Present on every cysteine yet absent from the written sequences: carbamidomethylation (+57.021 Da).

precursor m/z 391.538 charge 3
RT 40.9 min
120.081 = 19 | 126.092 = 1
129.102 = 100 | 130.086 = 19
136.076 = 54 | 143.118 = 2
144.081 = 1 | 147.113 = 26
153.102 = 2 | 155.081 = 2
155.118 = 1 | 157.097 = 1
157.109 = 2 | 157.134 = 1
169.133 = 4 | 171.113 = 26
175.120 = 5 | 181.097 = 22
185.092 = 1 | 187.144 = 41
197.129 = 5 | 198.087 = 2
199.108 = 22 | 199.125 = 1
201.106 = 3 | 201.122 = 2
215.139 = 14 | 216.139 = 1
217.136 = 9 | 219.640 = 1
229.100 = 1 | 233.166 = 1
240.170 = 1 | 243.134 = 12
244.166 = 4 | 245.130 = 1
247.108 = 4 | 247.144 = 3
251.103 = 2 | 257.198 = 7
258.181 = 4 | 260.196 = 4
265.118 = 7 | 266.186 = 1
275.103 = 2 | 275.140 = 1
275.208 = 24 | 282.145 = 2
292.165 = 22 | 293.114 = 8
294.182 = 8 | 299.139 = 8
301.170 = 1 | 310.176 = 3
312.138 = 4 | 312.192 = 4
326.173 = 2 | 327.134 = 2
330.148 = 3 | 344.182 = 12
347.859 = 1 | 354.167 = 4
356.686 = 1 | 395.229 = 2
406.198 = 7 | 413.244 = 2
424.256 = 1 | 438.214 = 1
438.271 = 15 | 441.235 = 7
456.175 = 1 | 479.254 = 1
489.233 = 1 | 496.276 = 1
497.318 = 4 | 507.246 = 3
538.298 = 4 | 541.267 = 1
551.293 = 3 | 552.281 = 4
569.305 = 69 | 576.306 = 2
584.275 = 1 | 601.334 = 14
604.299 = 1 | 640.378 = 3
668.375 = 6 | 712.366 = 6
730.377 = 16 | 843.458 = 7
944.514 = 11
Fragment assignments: 147.11 y1 | 275.21 y2 | 438.27 y3 | 219.64 y3++ | 601.33 y4 | 301.17 y4++ | 730.38 y5 | 843.46 y6 | 944.51 y7 | 347.86 y8+++ | 229.10 b2 | 330.15 b3 | 129.10 y1-H2O | 130.09 y1-NH3 | 257.20 y2-H2O | 258.18 y2-NH3 | 712.37 y5-H2O | 356.69 y5-H2O++ | 312.14 b3-H2O | 201.11 a2 | 294.18 int. PTI-H2O | 312.19 int. PTI | 326.17 int. TIE-H2O | 344.18 int. TIE | 406.20 int. IEY | 441.24 int. PTIE | 456.18 int. EYY | 507.25 int. TIEY | 584.28 int. EYYK | 604.30 int. PTIEY | 136.08 imm Y
Match: MPTIEYYKK (very high)
Bond coverage: 8 of 8; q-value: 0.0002; Protein: Probable cytosol aminopeptidase (pepA, Q73QZ3); Residues: 393-401; Stretches of unproven order: none

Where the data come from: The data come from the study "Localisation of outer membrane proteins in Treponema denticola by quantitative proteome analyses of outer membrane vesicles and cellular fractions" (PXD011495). The sample was obtained from Treponema denticola ATCC 35405. Proteolysis was carried out with trypsin. The peptides were measured on Q Exactive.